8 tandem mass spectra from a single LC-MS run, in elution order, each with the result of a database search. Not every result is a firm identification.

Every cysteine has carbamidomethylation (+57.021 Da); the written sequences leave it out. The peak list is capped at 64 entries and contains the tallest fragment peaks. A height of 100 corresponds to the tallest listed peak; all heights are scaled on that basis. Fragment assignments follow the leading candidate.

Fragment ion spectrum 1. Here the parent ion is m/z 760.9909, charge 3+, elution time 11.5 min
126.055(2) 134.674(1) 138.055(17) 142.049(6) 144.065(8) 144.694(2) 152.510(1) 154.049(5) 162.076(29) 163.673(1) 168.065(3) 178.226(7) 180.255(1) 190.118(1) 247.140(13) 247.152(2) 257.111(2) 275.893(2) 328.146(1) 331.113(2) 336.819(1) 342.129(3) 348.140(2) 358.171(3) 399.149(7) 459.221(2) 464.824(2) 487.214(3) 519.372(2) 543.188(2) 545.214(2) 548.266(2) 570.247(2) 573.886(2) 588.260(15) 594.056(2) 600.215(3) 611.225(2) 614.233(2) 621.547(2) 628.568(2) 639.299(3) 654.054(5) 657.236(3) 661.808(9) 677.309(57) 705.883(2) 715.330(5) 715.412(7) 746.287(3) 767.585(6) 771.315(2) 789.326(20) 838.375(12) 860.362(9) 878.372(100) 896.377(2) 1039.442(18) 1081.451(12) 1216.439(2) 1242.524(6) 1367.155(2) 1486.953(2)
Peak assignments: no ion series assigned
Possible peptides: no reliable match
Measured neutral mass: 2279.951 Da

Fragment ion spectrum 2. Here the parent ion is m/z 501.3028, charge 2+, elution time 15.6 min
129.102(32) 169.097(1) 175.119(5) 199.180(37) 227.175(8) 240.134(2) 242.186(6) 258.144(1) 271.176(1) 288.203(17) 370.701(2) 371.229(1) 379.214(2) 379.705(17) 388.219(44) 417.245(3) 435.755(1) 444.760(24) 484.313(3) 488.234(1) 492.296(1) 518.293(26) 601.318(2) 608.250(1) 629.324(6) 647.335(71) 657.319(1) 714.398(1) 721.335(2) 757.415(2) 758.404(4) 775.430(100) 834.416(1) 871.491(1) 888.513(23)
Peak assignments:
175.119: y(1) +R
288.203: y(2) +L
417.245: y(3) +E
518.293: y(4) +T
647.335: y(5) +E
775.430: y(6) +K
388.219: y(6)++
888.513: y(7) +L
444.760: y(7)++
227.175: b(2) +IL
484.313: b(4) +KE
714.398: b(6) +TE
271.176: y(2)-NH3
629.324: y(5)-H2O
757.415: y(6)-H2O
758.404: y(6)-NH3
379.214: y(6)-H2O++
379.705: y(6)-NH3++
871.491: y(7)-NH3
435.755: y(7)-H2O++
199.180: a(2)
492.296: precursor-H2O++
240.134: int(KE-H2O)
242.186: int(LK)
258.144: int(KE)
371.229: int(LKE)
488.234: int(KETE)
Possible peptides:
1. ILKETELR, probability 99%
Formula: C44H80N12O14 | Precursor error: -0.6 ppm | Cleavages seen: 7 of 7 | Source protein: Receptor tyrosine-protein kinase erbB-2 (ERBB2, P04626) | Taxon: Homo sapiens | Measured neutral mass: 1000.591 Da

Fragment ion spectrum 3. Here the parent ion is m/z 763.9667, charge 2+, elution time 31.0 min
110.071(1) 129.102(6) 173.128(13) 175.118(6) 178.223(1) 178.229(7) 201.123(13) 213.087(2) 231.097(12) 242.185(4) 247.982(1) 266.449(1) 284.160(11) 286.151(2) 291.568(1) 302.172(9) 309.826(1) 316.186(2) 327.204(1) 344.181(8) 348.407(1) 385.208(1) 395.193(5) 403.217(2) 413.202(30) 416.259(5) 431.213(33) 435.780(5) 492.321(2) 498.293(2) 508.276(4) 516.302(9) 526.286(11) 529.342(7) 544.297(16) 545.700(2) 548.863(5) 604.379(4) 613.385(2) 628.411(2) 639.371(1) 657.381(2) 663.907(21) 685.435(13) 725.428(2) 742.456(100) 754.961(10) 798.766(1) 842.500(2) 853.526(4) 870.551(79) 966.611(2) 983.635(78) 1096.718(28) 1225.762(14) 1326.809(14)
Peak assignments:
175.118: y(1) +R
416.259: y(3) +IQ
529.342: y(4) +L
628.411: y(5) +V
685.435: y(6) +G
742.456: y(7) +G
870.551: y(8) +K
435.780: y(8)++
983.635: y(9) +L
492.321: y(9)++
1096.718: y(10) +I
548.863: y(10)++
1225.762: y(11) +E
613.385: y(11)++
1326.809: y(12) +T
663.907: y(12)++
201.123: b(2) +SL
302.172: b(3) +T
431.213: b(4) +E
544.297: b(5) +I
657.381: b(6) +L
842.500: b(8) +KG
286.151: y(2)-NH3
725.428: y(7)-NH3
853.526: y(8)-NH3
966.611: y(9)-NH3
284.160: b(3)-H2O
413.202: b(4)-H2O
526.286: b(5)-H2O
639.371: b(6)-H2O
173.128: a(2)
403.217: a(4)
516.302: a(5)
754.961: precursor-H2O++
213.087: int(TE-H2O)
231.097: int(TE)
242.185: int(LK)
327.204: int(GGVL)
344.181: int(LTE)
Possible peptides:
1. SLTEILKGGVLIQR, probability 99%
Formula: C68H123N19O20 | Precursor error: -0.2 ppm | Cleavages seen: 11 of 13 | Source protein: Receptor tyrosine-protein kinase erbB-2 (ERBB2, P04626) | Taxon: Homo sapiens | Measured neutral mass: 1525.919 Da

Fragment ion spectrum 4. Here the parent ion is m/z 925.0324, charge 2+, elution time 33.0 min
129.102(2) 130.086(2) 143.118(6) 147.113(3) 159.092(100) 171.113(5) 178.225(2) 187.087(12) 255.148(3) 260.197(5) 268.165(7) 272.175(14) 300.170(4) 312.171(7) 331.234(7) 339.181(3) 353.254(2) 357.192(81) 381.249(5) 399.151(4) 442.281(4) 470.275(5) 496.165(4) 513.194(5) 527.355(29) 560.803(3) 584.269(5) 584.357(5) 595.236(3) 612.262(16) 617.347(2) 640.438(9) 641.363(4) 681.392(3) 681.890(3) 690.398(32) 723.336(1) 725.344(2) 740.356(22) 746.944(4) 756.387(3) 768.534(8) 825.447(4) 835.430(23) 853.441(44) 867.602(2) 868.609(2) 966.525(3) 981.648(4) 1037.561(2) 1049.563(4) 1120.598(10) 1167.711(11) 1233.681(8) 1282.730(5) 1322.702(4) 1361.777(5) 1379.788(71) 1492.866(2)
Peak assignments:
147.113: y(1) +K
260.197: y(2) +I
331.234: y(3) +A
527.355: y(5) +PV
640.438: y(6) +I
768.534: y(7) +K
867.602: y(8) +V
981.648: y(9) +N
1167.711: y(11) +GE
584.357: y(11)++
1282.730: y(12) +D
1379.788: y(13) +P
690.398: y(13)++
1492.866: y(14) +I
746.944: y(14)++
171.113: b(2) +GI
357.192: b(3) +W
470.275: b(4) +I
1322.702: b(12)
129.102: y(1)-H2O
130.086: y(1)-NH3
1361.777: y(13)-H2O
681.392: y(13)-H2O++
681.890: y(13)-NH3++
339.181: b(3)-H2O
143.118: a(2)
442.281: a(4)
268.165: int(PVA)
272.175: int(IW-CO)
300.170: int(IW)
381.249: int(IPVA)
399.151: int(PDGE)
513.194: int(PDGEN)
612.262: int(PDGENV)
159.092: immonium W
868.609: y(8) isotope
Possible peptides:
1. GIWIPDGENVKIPVAIK, probability 99%
Formula: C87H141N21O23 | Precursor error: -0.4 ppm | Cleavages seen: 13 of 16 | Source protein: Receptor tyrosine-protein kinase erbB-2 (ERBB2, P04626) | Taxon: Homo sapiens | Measured neutral mass: 1848.050 Da

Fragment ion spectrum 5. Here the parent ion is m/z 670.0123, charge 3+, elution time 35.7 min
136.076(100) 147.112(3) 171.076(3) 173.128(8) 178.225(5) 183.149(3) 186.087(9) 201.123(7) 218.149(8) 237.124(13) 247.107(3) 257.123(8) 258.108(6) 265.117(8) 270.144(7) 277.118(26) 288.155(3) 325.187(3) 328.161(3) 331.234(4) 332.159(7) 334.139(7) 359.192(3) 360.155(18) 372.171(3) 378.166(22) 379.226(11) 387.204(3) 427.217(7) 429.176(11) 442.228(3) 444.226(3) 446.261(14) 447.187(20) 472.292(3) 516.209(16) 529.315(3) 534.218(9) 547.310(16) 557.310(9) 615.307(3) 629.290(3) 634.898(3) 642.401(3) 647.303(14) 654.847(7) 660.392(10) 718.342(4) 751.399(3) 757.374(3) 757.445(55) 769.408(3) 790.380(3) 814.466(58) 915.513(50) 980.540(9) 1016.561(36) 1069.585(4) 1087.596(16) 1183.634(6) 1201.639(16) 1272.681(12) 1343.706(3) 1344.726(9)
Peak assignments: no ion series assigned
Possible peptides: unknown
Measured neutral mass: 2007.015 Da

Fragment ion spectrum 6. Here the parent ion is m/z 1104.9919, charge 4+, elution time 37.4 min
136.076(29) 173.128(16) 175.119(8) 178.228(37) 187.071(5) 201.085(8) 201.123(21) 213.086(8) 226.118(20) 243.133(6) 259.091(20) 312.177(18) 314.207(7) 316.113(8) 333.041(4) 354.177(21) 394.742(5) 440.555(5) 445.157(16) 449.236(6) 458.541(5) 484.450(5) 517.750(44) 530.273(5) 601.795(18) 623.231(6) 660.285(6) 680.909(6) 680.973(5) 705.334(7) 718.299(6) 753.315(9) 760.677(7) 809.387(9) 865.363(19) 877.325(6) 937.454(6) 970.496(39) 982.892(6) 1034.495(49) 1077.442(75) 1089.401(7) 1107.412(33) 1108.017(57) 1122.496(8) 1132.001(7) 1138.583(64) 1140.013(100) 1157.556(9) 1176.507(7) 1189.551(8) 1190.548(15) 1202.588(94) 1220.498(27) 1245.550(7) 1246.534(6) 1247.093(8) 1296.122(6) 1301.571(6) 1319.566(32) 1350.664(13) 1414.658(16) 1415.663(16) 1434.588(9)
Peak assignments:
175.119: y(1) +R
312.177: y(2) +H
449.236: y(3) +H
809.387: y(7)
1034.495: y(10) +PGA
517.750: y(10)++
1202.588: y(12) +PA
601.795: y(12)++
1414.658: y(14) +PD
1140.013: y(21)++
1189.551: y(22)++ +V
201.123: b(2) +SL
314.207: b(3) +L
1107.412: b(10)
1220.498: b(11) +L
1319.566: b(12) +V
1434.588: b(13) +D
970.496: y(10)-CH4SO
1138.583: y(12)-CH4SO
1350.664: y(14)-CH4SO
1108.017: y(21)-CH4SO++
1157.556: y(22)-CH4SO++
1089.401: b(10)-H2O
173.128: a(2)
187.071: int(DA)
201.085: int(AE)
213.086: int(PD)
226.118: int(PQ)
243.133: int(LE)
259.091: int(EE)
316.113: int(DAE)
354.177: int(PQQ)
445.157: int(DAEE)
705.334: int(PQQGFF)
136.076: immonium Y
1415.663: y(14) isotope
Possible peptides:
1. SLLEDDDM[Oxidation]GDLVDAEEYLVPQQGFFCPDPAPGAGGM[Oxidation]VHHR, probability 90%
Formula: C190H282N50O66S3 | Precursor error: -0.6 ppm | Cleavages seen: 15 of 39 | Source protein: Receptor tyrosine-protein kinase erbB-2 (ERBB2, P04626) | Taxon: Homo sapiens | Measured neutral mass: 4415.938 Da

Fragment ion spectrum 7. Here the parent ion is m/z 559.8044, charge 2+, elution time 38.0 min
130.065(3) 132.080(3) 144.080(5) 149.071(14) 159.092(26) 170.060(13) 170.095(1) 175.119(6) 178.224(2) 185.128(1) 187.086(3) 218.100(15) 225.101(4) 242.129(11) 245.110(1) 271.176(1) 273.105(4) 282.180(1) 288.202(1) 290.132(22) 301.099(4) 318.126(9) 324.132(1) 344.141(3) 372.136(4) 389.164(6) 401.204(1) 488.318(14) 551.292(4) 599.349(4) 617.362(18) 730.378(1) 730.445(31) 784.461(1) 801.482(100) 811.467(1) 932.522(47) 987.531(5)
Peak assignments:
175.119: y(1) +R
288.202: y(2) +L
488.318: y(4) +SI
617.362: y(5) +E
730.445: y(6) +L
801.482: y(7) +A
932.522: y(8) +M
318.126: b(2) +WM
389.164: b(3) +A
271.176: y(2)-NH3
599.349: y(5)-H2O
784.461: y(7)-NH3
290.132: a(2)
551.292: precursor-NH3++
185.128: int(AL)
401.204: int(ALES)
159.092: immonium W
Possible peptides:
1. WMALESILR, probability 99%
Formula: C51H83N13O13S | Precursor error: -1.0 ppm | Cleavages seen: 7 of 8 | Source protein: Receptor tyrosine-protein kinase erbB-2 (ERBB2, P04626) | Taxon: Homo sapiens | Measured neutral mass: 1117.594 Da

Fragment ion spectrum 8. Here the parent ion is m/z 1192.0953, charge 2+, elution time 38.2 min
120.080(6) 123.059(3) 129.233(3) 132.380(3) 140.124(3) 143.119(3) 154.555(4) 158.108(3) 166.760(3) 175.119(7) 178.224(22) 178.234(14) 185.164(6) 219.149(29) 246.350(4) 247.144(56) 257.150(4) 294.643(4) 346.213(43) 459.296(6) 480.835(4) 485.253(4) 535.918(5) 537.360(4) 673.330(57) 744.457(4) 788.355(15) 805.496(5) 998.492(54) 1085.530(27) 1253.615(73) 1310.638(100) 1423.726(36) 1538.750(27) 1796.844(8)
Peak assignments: no ion series assigned
Possible peptides: unidentified
Measured neutral mass: 2382.176 Da

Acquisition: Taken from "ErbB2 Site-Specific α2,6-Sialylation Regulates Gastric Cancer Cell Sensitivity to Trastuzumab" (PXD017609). The material is from Homo sapiens. Sample details: material: ErbB2 immunoprecipitate, gel band. Proteolytic enzyme: trypsin. The measurements used Orbitrap Fusion as the mass spectrometer and HCD for fragmentation.